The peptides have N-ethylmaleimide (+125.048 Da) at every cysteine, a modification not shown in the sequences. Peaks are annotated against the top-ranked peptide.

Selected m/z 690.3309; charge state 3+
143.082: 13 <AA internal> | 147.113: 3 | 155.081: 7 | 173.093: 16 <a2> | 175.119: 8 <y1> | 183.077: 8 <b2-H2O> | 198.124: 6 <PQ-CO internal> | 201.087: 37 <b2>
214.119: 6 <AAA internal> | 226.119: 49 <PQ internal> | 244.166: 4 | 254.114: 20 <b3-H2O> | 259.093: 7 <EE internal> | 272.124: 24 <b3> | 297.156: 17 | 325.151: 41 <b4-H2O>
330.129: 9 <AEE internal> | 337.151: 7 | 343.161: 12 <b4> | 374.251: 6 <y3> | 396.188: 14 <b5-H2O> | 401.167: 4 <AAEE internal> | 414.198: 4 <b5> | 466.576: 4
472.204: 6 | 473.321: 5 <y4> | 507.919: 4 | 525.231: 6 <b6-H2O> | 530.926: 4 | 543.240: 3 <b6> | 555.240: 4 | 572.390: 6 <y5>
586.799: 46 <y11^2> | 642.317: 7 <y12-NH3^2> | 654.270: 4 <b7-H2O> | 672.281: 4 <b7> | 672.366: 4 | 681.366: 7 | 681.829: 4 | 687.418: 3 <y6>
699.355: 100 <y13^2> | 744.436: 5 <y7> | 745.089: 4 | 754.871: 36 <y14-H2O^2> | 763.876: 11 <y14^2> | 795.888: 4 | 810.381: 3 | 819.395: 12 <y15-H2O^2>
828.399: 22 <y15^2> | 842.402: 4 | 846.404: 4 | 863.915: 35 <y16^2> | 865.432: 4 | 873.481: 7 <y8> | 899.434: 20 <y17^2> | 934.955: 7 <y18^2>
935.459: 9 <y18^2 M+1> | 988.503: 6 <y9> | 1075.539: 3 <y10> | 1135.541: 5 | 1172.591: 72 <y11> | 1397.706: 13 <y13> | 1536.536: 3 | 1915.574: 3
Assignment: EAAAAEEPQPSDEGDVVAKR (very high)
Mods: none | Molecular formula: C85H137N25O35 | Mass error: -0.0 ppm | Neutral mass: 2067.971 Da | Order not shown by the fragments: E1-A2, P8-Q9, A18-K19

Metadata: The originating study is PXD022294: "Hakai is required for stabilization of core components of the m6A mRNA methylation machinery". The biological material was derived from Drosophila melanogaster. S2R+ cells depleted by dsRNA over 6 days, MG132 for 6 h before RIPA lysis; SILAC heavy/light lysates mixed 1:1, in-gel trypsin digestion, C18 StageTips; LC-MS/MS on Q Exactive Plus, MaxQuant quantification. Conditions of this sample: strain: S2R+; material: cells; genotype: control knockdown (lacZ dsRNA). Digestion enzyme: trypsin. How were the spectra acquired? On Q Exactive Plus, using HCD.